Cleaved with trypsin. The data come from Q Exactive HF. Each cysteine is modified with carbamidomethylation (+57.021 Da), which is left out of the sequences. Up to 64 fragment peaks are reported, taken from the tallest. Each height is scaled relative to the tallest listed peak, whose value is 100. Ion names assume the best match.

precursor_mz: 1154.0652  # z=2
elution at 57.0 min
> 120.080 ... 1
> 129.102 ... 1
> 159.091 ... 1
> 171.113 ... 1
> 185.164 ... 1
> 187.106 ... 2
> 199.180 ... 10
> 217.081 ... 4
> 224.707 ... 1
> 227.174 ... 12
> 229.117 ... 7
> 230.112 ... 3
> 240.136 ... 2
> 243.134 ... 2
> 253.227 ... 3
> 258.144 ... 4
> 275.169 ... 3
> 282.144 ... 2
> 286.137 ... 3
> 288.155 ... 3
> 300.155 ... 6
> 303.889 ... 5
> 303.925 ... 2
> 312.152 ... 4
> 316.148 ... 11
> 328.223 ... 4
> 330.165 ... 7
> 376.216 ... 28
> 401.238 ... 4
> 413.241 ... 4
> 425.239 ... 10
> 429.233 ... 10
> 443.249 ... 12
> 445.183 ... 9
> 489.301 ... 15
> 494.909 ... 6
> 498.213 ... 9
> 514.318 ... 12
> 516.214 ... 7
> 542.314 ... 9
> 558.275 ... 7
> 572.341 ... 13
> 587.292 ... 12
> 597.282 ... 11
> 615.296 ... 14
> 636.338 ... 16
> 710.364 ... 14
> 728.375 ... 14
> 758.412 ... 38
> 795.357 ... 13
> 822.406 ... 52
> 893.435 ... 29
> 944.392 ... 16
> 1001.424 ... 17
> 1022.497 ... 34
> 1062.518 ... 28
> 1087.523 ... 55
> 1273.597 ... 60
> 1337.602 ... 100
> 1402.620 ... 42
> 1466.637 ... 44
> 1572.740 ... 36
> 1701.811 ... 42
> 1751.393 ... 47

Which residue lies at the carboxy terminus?
K, that is, lysine.

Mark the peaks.
y2 +QK = 275.169; y3 +T = 376.216; y4 +I = 489.301; y5 +M(+15.99) = 636.338; y6 +W = 822.406; y7 +A = 893.435; y8 +E = 1022.497; y10 +WE = 1337.602; y11 +E = 1466.637; b2 +LL = 227.174; b3 +T = 328.223; b4 +D = 443.249; b5 +V = 542.314; b7 +EG = 728.375; y1-H2O = 129.102; y2-NH3 = 258.144; y6-CH4SO = 758.412; y14-CH4SO = 1701.811; b4-H2O = 425.239; b7-H2O = 710.364; a2 = 199.180; a5 = 514.318; internal-EGL-H2O = 282.144; internal-VEG = 286.137; internal-EGL = 300.155; internal-LTD-H2O = 312.152; internal-TDV = 316.148; internal-LTD = 330.165; internal-LTDV = 429.233; imm(W) = 159.091

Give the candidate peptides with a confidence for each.
#1 LLTDVEGLEWEEAWM(+15.99)ITQK | 99%

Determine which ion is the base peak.
At m/z 1337.602 the ion is y10, which denotes the last 10 residues (WEEAWMITQK), charge 1+.

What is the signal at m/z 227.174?
The peak at m/z 227.174 comes from b2, that is, the first 2 residues (LL), charge 1+.

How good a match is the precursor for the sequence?
Taking 1154.0643 as the calculated m/z, the error equals +0.8 ppm.